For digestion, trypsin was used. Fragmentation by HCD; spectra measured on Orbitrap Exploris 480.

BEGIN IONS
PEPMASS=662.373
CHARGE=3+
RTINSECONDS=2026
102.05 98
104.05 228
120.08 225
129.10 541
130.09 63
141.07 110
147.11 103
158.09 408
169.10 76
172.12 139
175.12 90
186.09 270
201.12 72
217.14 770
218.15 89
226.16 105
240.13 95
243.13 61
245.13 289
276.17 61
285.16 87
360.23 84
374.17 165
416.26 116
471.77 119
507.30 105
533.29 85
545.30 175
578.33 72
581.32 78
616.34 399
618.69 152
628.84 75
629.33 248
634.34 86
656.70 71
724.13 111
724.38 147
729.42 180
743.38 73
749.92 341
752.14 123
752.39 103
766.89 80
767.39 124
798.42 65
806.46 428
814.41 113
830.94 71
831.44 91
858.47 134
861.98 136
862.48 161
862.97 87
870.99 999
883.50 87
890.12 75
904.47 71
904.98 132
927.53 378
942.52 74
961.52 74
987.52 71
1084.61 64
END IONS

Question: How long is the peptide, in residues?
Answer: It has 17 residues.

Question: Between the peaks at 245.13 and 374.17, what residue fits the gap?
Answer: The residue matching the gap of 129.04 is glutamate (E), residue mass 129.04.

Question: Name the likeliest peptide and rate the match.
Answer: MLELGRKGLEEIAELQR (prob. 0.90)

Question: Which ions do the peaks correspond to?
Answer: immonium E = 102.05, immonium M = 104.05, y1-NH3 = 158.09, y1 = 175.12, a2 = 217.14, int. LE = 243.13, b2 = 245.13, b3 = 374.17, y3 = 416.26, y4 = 545.30, y5 = 616.34, y16+++ = 618.69, b11++ = 628.84, precursor-NH3+++ = 656.70, y6 = 729.42, y13++ = 749.92, y14++ = 806.46, y7 = 858.47, y15-H2O++ = 861.98, y15-NH3++ = 862.48, y15++ = 870.99, y16++ = 927.53, y8 = 987.52